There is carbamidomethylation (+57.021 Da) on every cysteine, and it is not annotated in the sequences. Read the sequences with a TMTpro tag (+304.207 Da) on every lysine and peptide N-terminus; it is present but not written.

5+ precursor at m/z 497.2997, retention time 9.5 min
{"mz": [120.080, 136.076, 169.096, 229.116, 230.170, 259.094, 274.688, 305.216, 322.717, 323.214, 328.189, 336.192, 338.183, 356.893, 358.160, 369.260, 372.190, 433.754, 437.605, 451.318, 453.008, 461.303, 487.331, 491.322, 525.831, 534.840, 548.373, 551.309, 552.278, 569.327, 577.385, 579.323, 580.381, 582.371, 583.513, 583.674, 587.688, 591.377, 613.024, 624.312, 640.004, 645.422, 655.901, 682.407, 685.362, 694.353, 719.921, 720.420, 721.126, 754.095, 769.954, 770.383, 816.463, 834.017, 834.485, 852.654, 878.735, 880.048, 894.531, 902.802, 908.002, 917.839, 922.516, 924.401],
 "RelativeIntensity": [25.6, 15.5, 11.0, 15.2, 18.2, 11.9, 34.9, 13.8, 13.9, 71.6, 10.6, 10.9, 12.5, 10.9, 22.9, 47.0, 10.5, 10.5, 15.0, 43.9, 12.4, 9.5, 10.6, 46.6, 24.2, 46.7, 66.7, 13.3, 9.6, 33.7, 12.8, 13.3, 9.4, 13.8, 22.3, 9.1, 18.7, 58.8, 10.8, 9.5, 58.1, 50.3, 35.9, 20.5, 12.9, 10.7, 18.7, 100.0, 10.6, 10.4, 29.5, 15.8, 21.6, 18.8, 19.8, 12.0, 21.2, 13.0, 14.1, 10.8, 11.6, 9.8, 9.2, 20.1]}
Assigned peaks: {"720.420": "b7++", "323.214": "y3++", "548.373": "y2+", "591.377": "b5++", "645.422": "y3+", "369.260": "b1++", "534.840": "b4++", "491.322": "b3++", "451.318": "y1+", "655.901": "b6++", "274.688": "y2++", "769.954": "b8++", "120.080": "imm(F)", "525.831": "b4-H2O++", "358.160": "internal EEV", "834.485": "b9++", "229.116": "internal EV", "582.371": "b5-H2O++", "305.216": "whole tag", "259.094": "internal EE", "169.096": "internal AP"}
Call: KPFSIEEVEVAPPK (prob. 99%)
Chemical formula: C97[13C]21H191N19[15N]6O31
Calculated monoisotopic mass: 2481.4664 Da
Cleavages seen: 11 of 13
Observed mass: 2481.462 Da
Order not fixed by the main ion series: P2-F3, V10-A11

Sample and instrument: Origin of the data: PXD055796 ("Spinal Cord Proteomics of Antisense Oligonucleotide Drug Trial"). The sample under study is from Homo sapiens. Conditions of this sample: run type: fraction series; material: spinal cord tissue; extract: high-pH reversed-phase peptide fraction; fraction: 06. Digestion of the proteins employed trypsin. Spectra were acquired by HCD fragmentation; the instrument was Orbitrap Astral.